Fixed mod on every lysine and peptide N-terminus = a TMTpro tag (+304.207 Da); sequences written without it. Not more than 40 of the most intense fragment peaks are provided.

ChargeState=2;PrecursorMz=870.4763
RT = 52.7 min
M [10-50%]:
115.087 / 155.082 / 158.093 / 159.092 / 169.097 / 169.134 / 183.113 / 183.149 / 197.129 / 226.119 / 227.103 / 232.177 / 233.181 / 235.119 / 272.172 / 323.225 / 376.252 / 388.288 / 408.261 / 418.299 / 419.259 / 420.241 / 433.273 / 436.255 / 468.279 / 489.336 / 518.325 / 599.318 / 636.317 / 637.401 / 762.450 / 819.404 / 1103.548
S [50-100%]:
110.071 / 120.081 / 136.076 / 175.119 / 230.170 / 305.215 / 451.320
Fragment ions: imm. Y 136.08, imm. W 159.09, cleaved tag 305.22, y(1) 451.32, b(1) 468.28, b(2) 599.32, y(2) 637.40, b(4) 819.40, b(7) 1103.55
Top candidate: YMYGVNAWK (very strong)
Modifications: only the fixed ones; Monoisotopic mass: 1738.9362 Da; Precursor mass error: +1.1 ppm; Matched intensity: 31%; Backbone bonds with an ion: 5 of 8; From protein: Zinc finger MYM-type protein 4 (ZMYM4, Q5VZL5); Protein positions: 1207-1215; Measured neutral mass: 1738.938 Da; Residues whose order the peaks leave open: Y3-G4, V5-A7

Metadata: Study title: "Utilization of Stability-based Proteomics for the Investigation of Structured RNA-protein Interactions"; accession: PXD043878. The sample under study is from Homo sapiens. Experimental condition: strain: LNCaP; material: nuclear lysate. The digestion used trypsin. Acquisition details: instrument Orbitrap Exploris 480, fragmentation HCD.